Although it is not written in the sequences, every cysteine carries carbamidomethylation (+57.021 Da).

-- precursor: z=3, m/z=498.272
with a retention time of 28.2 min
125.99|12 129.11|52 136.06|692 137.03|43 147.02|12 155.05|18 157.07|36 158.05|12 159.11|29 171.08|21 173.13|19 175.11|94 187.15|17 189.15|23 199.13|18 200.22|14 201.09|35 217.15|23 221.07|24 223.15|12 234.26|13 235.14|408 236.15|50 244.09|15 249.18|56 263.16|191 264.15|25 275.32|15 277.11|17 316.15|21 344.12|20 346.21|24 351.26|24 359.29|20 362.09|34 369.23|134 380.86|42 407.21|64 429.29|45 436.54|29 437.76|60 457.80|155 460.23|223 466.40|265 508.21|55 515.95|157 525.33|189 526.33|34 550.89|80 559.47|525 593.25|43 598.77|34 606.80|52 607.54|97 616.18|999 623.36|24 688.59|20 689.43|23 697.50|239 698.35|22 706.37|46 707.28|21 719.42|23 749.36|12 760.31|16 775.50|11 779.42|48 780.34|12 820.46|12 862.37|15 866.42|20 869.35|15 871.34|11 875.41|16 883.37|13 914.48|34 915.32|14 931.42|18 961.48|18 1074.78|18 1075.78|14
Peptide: VYLSVGPHDRPPR
Confidence in the match: confident, 99%
Not ruled out: none
Modifications: none
Molecular formula: C67H105N21O18
Cleavages seen: 9 of 12
Source protein: Flavin-containing monooxygenase FMO (MSMEI_1641, I7FGZ2)
Location: 191-203
Organism: Mycolicibacterium smegmatis
Precursor neutral mass: 1491.794 Da
Order not shown by the fragments: P7-D9
Fragment assignments: 616.18 y11++ | 136.06 imm(Y) | 559.47 y10++ | 235.14 a2 | 466.40 y8++ | 697.50 y12++ | 263.16 b2 | 525.33 y4 | 515.95 y9++ | 369.23 y3 | 175.11 y1 | 437.76 y7++ | 157.07 y1-H2O | 526.33 y4 13C | 623.36 y5-NH3 | 351.26 y3-H2O

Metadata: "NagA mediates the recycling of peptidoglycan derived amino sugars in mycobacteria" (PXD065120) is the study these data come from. Organism of origin: Mycolicibacterium smegmatis. Sample details: material: whole cells; medium: Middlebrook 7H9; time: mid-exponential phase (OD600 0.8); genotype: nagA deletion mutant. Enzymatic digestion was performed using trypsin. Recorded on Orbitrap Fusion. Fragments were measured at unit resolution, so match them within 0.5 m/z.